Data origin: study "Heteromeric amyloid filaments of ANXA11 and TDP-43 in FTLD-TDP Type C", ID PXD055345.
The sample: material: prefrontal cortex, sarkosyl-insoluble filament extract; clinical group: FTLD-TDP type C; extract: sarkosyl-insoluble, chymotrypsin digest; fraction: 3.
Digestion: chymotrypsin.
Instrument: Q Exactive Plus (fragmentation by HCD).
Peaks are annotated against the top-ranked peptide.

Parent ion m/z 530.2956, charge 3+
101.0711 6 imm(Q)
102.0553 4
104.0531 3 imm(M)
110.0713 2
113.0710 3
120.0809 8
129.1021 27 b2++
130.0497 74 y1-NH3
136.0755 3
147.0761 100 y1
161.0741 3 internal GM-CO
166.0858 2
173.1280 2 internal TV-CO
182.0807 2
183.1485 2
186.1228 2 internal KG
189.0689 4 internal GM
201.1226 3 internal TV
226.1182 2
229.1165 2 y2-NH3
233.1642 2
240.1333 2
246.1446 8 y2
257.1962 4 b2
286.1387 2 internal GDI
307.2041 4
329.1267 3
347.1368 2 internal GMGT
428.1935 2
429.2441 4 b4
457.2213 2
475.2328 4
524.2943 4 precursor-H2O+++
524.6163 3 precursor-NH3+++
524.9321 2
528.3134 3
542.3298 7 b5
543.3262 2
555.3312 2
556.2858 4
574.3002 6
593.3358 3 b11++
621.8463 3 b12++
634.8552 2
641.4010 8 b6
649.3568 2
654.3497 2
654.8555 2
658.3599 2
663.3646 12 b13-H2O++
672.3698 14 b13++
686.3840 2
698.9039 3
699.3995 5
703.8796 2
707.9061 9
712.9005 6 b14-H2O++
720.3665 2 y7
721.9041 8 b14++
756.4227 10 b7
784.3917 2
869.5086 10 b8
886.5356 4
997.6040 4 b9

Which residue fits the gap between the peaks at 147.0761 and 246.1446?
The difference is 99.0685, which corresponds to valine (V), residue mass 99.0684.

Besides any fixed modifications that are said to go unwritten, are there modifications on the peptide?
Modifications to report: none.

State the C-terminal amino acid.
Glutamine, Q.

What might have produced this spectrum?
KKGDIVDIKGMGTVQ - 99%

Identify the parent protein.
Large ribosomal subunit protein eL21 (RPL21, P46778), residues 35 to 49.

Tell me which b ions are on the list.
b2, b4, b5, b6, b7, b8, b9, b11, b12, b13 and b14.